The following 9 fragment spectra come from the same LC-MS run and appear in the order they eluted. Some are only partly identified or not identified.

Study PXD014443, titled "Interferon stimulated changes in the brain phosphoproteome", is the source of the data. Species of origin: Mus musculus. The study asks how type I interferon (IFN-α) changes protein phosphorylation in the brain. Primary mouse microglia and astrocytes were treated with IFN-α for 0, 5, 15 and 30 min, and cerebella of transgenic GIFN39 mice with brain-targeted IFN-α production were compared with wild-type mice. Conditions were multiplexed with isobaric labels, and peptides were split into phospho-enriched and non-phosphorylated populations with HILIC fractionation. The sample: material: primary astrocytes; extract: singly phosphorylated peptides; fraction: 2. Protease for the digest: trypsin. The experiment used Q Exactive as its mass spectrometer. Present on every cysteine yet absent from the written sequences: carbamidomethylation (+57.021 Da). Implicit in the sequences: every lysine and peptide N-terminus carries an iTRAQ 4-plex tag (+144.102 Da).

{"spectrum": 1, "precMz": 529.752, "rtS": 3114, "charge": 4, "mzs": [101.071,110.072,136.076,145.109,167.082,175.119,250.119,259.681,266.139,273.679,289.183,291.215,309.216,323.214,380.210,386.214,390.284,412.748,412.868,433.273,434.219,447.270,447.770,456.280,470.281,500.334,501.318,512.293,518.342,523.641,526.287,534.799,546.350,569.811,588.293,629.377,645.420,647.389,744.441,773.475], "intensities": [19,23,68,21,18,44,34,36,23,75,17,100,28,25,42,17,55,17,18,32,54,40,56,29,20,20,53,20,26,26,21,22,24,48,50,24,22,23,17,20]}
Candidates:
* RGS[+79.9663]KGHMNYEGPGMAR (80%)
* RGSKGHMNY[+79.9663]EGPGMAR (10%)
Measured neutral mass: 2114.979 Da
Annotation (top candidate):
175.119: y1
434.219: y4
266.139: y5²⁺
588.293: y6
412.868: b8³⁺
447.270: b6-H3PO4²⁺
569.811: b8-H3PO4²⁺
110.072: Imm-H
136.076: Imm-Y
145.109: tag ion

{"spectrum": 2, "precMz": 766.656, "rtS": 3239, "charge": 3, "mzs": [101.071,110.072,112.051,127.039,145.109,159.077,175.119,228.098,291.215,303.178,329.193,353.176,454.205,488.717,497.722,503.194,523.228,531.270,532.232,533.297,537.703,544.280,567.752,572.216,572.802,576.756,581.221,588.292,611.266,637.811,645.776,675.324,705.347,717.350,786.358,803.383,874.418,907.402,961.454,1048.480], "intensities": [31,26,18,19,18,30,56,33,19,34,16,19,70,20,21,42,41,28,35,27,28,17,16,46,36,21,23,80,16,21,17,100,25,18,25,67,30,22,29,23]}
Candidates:
* RYS[+79.9663]GDSDSSASSAQSGPMGAR (98%)
Measured neutral mass: 2296.946 Da; Residues the ladder does not order: R1-D7, S8-A10, P17-M18, G19-A20
Annotation:
175.119: y1
303.178: y3
531.270: y5
588.292: y6
675.324: y7
803.383: y8
874.418: y9
961.454: y10
1048.480: y11
503.194: b7²⁺
786.358: y8-NH3
533.297: b3-H3PO4
705.347: b5-H3PO4
353.176: b5-H3PO4²⁺
907.402: b7-H3PO4
454.205: b7-H3PO4²⁺
497.722: b8-H3PO4²⁺
537.703: b8-H2O²⁺
581.221: b9-H2O²⁺
576.756: b10-H3PO4²⁺
159.077: internal-SA
101.071: Imm-Q
145.109: tag ion

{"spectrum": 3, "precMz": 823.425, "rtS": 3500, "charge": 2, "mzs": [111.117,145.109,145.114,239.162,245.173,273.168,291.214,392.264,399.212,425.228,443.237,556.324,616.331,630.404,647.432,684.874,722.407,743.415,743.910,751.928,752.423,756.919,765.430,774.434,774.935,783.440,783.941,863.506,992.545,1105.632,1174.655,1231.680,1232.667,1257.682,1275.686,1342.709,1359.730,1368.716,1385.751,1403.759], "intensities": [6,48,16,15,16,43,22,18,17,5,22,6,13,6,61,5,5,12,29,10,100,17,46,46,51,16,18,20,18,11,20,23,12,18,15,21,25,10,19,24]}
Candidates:
* QTS[+79.9663]IETDRVTK (90%)
* QT[+79.9663]SIETDRVTK (10%)
Measured neutral mass: 1644.835 Da; Residues the ladder does not order: T2-S3, T6-D7, R8-V9
Annotation (top candidate):
291.214: y1
392.264: y2
647.432: y4
863.506: y6
992.545: y7
1105.632: y8
273.168: b1
630.404: y4-NH3
1174.655: y9-H3PO4
443.237: b3-H3PO4
556.324: b4-H3PO4
245.173: a1
774.434: prec-H3PO4²⁺
145.109: tag ion
774.935: prec-H3PO4²⁺ isotope

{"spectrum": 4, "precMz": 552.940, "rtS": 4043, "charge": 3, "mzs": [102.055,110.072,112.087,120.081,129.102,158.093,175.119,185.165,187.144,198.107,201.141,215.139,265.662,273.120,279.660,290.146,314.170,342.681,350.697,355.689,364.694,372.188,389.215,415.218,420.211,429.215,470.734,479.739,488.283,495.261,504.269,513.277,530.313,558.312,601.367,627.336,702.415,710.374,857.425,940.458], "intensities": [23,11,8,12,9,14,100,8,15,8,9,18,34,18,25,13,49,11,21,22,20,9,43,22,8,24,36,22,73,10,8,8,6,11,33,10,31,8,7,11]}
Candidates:
* RQES[+79.9663]TETLVVDR (95%)
Measured neutral mass: 1655.798 Da; Residues the ladder does not order: R1-Q2, S4-E6
Annotation:
175.119: y1
290.146: y2
389.215: y3
488.283: y4
601.367: y5
702.415: y6
215.139: b2²⁺
558.312: b3
279.660: b3²⁺
158.093: y1-NH3
273.120: y2-NH3
372.188: y3-NH3
627.336: b4-H3PO4
314.170: b4-H3PO4²⁺
364.694: b5-H3PO4²⁺
857.425: b6-H3PO4
429.215: b6-H3PO4²⁺
479.739: b7-H3PO4²⁺
530.313: a3
102.055: Imm-E
112.087: Imm-R-NH3

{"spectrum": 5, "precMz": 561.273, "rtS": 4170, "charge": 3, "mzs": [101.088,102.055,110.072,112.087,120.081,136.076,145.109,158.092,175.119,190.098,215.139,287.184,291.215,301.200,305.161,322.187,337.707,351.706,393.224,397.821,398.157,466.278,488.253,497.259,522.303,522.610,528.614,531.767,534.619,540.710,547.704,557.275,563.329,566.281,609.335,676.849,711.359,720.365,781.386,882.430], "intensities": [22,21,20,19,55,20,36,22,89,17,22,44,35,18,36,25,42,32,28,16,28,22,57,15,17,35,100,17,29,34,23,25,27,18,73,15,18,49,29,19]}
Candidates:
* SKS[+79.9663]ETGDSSIFR (90%)
* S[+79.9663]KSETGDSSIFR (10%)
Measured neutral mass: 1680.797 Da; Residues the ladder does not order: S1-E4, G6-D7, S9-I10
Annotation (top candidate):
175.119: y1
322.187: y2
522.303: y4
609.335: y5
781.386: y7
882.430: y8
158.092: y1-NH3
305.161: y2-NH3
676.849: y11-H3PO4²⁺
287.184: b3-H3PO4²⁺
351.706: b4-H3PO4²⁺
488.253: b7-H3PO4²⁺
531.767: b8-H3PO4²⁺
528.614: prec-H3PO4³⁺
102.055: Imm-E
112.087: Imm-R-NH3
120.081: Imm-F
145.109: tag ion

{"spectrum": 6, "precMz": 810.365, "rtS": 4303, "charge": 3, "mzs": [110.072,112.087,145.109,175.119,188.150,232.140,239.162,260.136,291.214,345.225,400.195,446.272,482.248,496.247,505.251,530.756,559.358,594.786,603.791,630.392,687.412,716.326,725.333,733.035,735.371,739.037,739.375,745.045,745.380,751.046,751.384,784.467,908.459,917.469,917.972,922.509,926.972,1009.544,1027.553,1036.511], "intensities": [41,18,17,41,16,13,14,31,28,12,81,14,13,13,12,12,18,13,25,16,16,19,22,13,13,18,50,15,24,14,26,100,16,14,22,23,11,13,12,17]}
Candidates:
* DAS[+79.9663]PGRGSHSQSSS[+79.9663]PGALTLGR (85%)
* DAS[+79.9663]PGRGSHSQSS[+79.9663]SPGALTLGR (10%)
Measured neutral mass: 2428.073 Da; Residues the ladder does not order: A2-S14
Annotation (top candidate):
175.119: y1
232.140: y2
345.225: y3
446.272: y4
559.358: y5
630.392: y6
687.412: y7
784.467: y8
260.136: b1
1027.553: y11-H3PO4
917.469: y19-H3PO4²⁺
400.195: b3-H3PO4
496.247: b9-H3PO4²⁺
603.791: b11-H3PO4²⁺
110.072: Imm-H
112.087: Imm-R-NH3
145.109: tag ion
917.972: y19-H3PO4²⁺ isotope

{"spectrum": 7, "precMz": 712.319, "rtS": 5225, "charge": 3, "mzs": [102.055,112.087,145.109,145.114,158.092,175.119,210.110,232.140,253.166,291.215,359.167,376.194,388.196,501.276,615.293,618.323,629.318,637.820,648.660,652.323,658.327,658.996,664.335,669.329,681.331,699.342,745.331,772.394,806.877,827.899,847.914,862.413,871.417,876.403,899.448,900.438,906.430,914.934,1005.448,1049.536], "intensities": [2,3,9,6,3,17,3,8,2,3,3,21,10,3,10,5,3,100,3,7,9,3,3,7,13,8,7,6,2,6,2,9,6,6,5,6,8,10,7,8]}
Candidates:
* SSS[+79.9663]LM[+15.9949]DIREEELEGGSR (50%)
* SS[+79.9663]SLM[+15.9949]DIREEELEGGSR (40%)
* S[+79.9663]SSLM[+15.9949]DIREEELEGGSR (5%)
Measured neutral mass: 2133.935 Da
Annotation (top candidate):
175.119: y1
376.194: y4
618.323: y6
876.403: y8
1005.448: y9
637.820: y11²⁺
232.140: b1
158.092: y1-NH3
359.167: y4-NH3
388.196: b3-H3PO4
501.276: b4-H3PO4
102.055: Imm-E
112.087: Imm-R-NH3
145.109: tag ion

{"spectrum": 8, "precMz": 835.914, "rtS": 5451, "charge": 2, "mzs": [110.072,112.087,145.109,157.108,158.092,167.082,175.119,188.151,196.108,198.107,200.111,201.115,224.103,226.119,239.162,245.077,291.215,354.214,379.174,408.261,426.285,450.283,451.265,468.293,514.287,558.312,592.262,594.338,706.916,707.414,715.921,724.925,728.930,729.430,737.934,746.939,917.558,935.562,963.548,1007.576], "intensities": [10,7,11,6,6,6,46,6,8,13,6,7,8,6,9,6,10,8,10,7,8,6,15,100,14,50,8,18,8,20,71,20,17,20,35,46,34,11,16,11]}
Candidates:
* RSTS[+79.9663]PIIGS[+79.9663]PPVR (75%)
* RS[+79.9663]TSPIIGS[+79.9663]PPVR (10%)
Measured neutral mass: 1669.813 Da
Annotation (top candidate):
175.119: y1
468.293: y4
157.108: y1-H2O
158.092: y1-NH3
354.214: y3-NH3
450.283: y4-H2O
451.265: y4-NH3
594.338: y6-H3PO4
707.414: y7-H3PO4
917.558: y9-H3PO4
558.312: b4-H3PO4
112.087: Imm-R-NH3
145.109: tag ion

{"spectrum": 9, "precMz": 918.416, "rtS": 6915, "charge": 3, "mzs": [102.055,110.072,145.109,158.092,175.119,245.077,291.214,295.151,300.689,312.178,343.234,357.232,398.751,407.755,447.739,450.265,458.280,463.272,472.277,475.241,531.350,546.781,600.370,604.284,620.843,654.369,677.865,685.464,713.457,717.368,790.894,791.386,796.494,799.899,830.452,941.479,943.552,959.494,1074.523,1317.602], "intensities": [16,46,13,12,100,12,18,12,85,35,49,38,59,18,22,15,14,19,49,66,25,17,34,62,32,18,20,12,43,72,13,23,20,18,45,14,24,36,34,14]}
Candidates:
* KNS[+79.9663]ITEIS[+79.9663]DNEDELLEYHR (98%)
Measured neutral mass: 2752.226 Da; Residues the ladder does not order: K1-N2, S3-D9, N10-E11
Annotation:
175.119: y1
312.178: y2
475.241: y3
604.284: y4
717.368: y5
830.452: y6
959.494: y7
1074.523: y8
1317.602: y10
531.350: b2
158.092: y1-NH3
295.151: y2-NH3
941.479: y7-H2O
600.370: b3-H3PO4
300.689: b3-H3PO4²⁺
713.457: b4-H3PO4
357.232: b4-H3PO4²⁺
407.755: b5-H3PO4²⁺
447.739: b5-H2O²⁺
943.552: b6-H3PO4
472.277: b6-H3PO4²⁺
245.077: internal-ED
102.055: Imm-E
110.072: Imm-H
145.109: tag ion